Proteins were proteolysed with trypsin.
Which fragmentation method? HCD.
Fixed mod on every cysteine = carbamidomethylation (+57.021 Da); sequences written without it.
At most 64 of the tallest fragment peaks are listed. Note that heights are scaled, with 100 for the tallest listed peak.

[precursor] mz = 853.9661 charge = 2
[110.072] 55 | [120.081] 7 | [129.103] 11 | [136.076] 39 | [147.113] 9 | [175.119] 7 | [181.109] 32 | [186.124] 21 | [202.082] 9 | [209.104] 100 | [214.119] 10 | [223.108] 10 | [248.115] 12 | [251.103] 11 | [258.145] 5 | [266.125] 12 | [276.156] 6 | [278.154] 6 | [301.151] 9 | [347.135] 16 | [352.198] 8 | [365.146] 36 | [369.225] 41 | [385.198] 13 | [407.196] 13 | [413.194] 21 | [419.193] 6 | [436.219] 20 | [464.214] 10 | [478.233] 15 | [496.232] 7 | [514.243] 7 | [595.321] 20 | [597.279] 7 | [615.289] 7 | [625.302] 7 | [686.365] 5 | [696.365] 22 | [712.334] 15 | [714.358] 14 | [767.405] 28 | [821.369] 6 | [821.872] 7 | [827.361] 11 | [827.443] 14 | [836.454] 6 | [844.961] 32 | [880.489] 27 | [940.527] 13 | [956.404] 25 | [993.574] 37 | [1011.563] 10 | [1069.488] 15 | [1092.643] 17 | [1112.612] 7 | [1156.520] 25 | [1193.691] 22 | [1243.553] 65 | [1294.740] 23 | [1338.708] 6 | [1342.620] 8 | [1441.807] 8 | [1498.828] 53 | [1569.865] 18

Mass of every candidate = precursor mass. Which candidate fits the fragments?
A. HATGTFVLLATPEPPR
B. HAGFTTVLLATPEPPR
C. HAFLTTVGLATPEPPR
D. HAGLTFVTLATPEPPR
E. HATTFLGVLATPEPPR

Candidate B.

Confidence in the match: near certain
Peak labels:
- y1, 175.119
- y3, 369.225
- y5, 595.321
- y6, 696.365
- y7, 767.405
- y8, 880.489
- y9, 993.574
- y10, 1092.643
- y11, 1193.691
- y12, 1294.740
- y13, 1441.807
- y14, 1498.828
- y15, 1569.865
- b2, 209.104
- b3, 266.125
- b4, 413.194
- b5, 514.243
- b6, 615.289
- b7, 714.358
- b8, 827.443
- b9, 940.527
- b10, 1011.563
- b11, 1112.612
- b13, 1338.708
- y3-17, 352.198
- b3-18, 248.115
- b5-18, 496.232
- b6-18, 597.279
- a2, 181.109
- a4, 385.198
- a7, 686.365
- prec-18^2, 844.961
- internal GFTT, 407.196
- immonium H, 110.072
- immonium F, 120.081